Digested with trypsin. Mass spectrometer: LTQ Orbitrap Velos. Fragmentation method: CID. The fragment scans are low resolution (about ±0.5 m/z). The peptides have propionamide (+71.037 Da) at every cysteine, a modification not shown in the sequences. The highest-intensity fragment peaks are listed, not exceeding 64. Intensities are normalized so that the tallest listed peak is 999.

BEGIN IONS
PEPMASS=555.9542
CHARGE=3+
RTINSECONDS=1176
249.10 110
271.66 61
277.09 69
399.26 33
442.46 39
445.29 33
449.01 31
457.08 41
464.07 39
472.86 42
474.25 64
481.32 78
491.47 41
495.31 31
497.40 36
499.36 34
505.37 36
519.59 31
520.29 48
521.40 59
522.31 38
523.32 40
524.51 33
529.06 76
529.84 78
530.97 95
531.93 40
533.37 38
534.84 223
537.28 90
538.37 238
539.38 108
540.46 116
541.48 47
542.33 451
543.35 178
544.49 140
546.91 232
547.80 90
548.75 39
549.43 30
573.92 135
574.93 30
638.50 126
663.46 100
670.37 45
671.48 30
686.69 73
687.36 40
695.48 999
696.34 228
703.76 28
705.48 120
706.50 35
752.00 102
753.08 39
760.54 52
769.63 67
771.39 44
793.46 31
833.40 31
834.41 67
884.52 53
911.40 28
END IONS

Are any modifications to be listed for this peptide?
Yes, the following: oxidation on M7.

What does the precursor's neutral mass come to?
Using (m/z − 1.00728) × 3, the mass is 1664.841 Da.

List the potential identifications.
KKIEEGM(+15.99)EYPGQIK
Match probability: 99%

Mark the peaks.
y4 at 445.29 | b4 at 499.36 | y5 at 542.33 | y5 iso1 at 543.35 | y6 or y12^2 at 705.48 | y7 at 834.41

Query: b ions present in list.
b4.

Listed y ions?
y4, y5 and y7.

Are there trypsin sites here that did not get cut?
2 (after K1 and K2).

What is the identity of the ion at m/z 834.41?
The signal at m/z 834.41 corresponds to y7, namely the last 7 residues (EYPGQIK), charge 1+.